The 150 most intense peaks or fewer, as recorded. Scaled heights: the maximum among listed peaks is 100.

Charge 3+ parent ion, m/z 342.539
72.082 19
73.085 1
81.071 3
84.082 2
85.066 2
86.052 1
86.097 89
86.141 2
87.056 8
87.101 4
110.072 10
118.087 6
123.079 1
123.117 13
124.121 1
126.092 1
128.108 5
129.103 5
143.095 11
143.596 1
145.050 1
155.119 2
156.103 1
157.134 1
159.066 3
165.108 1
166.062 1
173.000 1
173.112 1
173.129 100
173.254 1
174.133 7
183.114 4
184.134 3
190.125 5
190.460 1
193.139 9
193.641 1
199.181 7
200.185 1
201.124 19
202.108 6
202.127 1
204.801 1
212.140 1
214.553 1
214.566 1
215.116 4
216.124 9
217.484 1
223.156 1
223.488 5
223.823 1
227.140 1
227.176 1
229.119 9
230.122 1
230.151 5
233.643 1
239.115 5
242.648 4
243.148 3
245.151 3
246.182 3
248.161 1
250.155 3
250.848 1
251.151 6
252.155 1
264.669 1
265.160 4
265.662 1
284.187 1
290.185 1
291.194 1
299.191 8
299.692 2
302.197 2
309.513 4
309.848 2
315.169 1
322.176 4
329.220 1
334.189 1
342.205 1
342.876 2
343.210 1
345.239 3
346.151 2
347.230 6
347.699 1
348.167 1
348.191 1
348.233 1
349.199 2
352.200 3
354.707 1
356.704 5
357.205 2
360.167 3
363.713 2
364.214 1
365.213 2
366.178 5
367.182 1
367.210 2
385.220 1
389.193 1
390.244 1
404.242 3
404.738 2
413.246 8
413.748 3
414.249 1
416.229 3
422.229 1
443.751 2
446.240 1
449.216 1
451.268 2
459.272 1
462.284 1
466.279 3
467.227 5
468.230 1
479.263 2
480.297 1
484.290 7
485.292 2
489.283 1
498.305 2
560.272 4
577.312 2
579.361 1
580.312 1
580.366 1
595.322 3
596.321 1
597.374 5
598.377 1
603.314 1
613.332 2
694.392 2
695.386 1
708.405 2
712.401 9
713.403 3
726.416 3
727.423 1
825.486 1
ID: SLLDLHTKV (almost certain)
Mods: none | Explained intensity: 67% | Cleavages seen: 7 of 8 | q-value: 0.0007 | Protein: Small subunit processome component 20 homolog (UTP20, O75691) | Protein positions: 299-307 | Species: Homo sapiens | Observed mass: 1024.595 Da | Residues the ladder does not order: S1-L2
Fragment ions:
m/z 72.08: imm V
m/z 73.09: imm V M+1
m/z 84.08: imm K-17
m/z 86.10: imm L/I
m/z 87.10: imm L/I M+1
m/z 110.07: imm H
m/z 118.09: y1
m/z 173.13: a2
m/z 174.13: a2 M+1
m/z 183.11: b2-18
m/z 199.18: internal LL-28
m/z 200.19: internal LL-28 M+1
m/z 201.12: b2
m/z 202.13: b2 M+1
m/z 212.14: internal TK-18
m/z 223.16: internal LH-28
m/z 227.18: internal LL
m/z 229.12: internal LD
m/z 230.12: internal LD M+1
m/z 230.15: internal TK
m/z 233.64: y4-18(2+)
m/z 239.12: internal HT
m/z 242.65: y4(2+)
m/z 246.18: y2
m/z 251.15: internal LH
m/z 252.16: internal LH M+1
m/z 290.19: y5-18(2+)
m/z 299.19: y5(2+)
m/z 299.69: y5(2+) M+1
m/z 329.22: y3-18
m/z 334.19: internal LHT-18
m/z 342.21: internal LLD
m/z 347.23: y3
m/z 347.70: y6-18(2+)
m/z 348.19: y6-17(2+)
m/z 349.20: internal HTK-18
m/z 352.20: internal LHT
m/z 356.70: y6(2+)
m/z 357.21: y6(2+) M+1
m/z 366.18: internal DLH
m/z 367.18: internal DLH M+1
m/z 367.21: internal HTK
m/z 404.24: y7-18(2+)
m/z 404.74: y7-17(2+)
m/z 413.25: y7(2+)
m/z 413.75: y7(2+) M+1
m/z 414.25: y7(2+) M+2
m/z 466.28: y4-18
m/z 467.23: internal DLHT
m/z 468.23: internal DLHT M+1
m/z 479.26: internal LDLH
m/z 480.30: internal LHTK
m/z 484.29: y4
m/z 485.29: y4 M+1
m/z 579.36: y5-18
m/z 580.37: y5-18 M+1
m/z 597.37: y5
m/z 598.38: y5 M+1
m/z 694.39: y6-18
m/z 712.40: y6
m/z 713.40: y6 M+1
m/z 825.49: y7

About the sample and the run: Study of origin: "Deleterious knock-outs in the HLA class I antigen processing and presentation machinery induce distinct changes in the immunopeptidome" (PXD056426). Species sampled: Homo sapiens. The sample: strain: HAP1; material: cultured cells; extract: HLA class I immunopeptides (W6/32 immunoprecipitation). Note that the peptides were measured with no protease digestion. MS/MS on Q Exactive HF, fragmentation by HCD.